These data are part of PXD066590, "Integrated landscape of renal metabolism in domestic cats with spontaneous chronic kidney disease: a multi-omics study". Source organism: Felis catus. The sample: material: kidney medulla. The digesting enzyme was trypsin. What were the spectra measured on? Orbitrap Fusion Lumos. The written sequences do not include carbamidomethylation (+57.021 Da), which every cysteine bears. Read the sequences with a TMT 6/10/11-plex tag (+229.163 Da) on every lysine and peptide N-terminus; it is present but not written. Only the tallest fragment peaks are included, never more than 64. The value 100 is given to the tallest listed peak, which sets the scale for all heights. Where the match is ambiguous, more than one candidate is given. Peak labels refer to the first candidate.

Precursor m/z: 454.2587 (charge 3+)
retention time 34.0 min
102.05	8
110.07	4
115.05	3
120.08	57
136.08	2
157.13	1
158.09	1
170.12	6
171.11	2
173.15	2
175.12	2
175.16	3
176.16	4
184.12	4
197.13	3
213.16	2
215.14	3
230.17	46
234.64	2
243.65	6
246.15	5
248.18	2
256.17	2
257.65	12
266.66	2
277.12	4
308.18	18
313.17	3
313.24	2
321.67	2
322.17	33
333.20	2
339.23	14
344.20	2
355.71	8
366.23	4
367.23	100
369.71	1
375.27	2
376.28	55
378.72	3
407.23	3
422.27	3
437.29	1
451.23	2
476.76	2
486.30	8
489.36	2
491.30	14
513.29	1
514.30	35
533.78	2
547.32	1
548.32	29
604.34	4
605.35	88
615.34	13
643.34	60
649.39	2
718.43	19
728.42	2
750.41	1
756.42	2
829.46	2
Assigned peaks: y1+ +K 376.28, y2+ +D 491.30, y2++ 246.15, y3+ +G 548.32, y4+ +G 605.35, y5+ +L 718.43, b1+ +H 367.23, b1++ 184.12, b2+ +F 514.30, b2++ 257.65, b3+ +E 643.34, b3++ 322.17, b4+ +L 756.42, b4++ 378.72, b5++ +G 407.23, y6-H2O+ 829.46, b3-H2O++ 313.17, b4-H2O++ 369.71, a1+ 339.23, a2+ 486.30, a3+ 615.34, internal GG 115.05, internal LG 171.11, internal FE 277.12, imm E 102.05, imm H 110.07, imm F 120.08, cleaved tag 230.17
Hits:
1. HFELGGDK [99%]
Mods: only the fixed ones
Molecular formula: C56[13C]8H99N13[15N]2O17
Monoisotopic mass: 1359.7552 Da
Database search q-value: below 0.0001